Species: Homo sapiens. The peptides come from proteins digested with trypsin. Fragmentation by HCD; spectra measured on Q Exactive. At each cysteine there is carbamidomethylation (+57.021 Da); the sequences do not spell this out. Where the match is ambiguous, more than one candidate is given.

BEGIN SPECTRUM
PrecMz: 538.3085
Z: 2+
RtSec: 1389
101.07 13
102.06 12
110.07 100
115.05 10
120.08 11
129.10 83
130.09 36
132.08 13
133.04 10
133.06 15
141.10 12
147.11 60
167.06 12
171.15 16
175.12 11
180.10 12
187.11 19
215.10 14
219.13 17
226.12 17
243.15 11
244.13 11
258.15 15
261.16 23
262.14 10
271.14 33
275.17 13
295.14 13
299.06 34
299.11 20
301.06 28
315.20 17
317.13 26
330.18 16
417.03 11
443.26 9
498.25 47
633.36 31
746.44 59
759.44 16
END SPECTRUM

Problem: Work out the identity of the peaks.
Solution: 147.11 is y1; 275.17 is y2; 633.36 is y6; 746.44 is y7; 330.18 is b2; 443.26 is b3; 129.10 is y1-H2O; 130.09 is y1-NH3; 258.15 is y2-NH3; 101.07 is imm. Q

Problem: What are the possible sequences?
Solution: SK[GG]LSSALQK
Probability correct: 98%
Not ruled out: none

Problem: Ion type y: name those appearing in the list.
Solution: y1, y2, y6 and y7.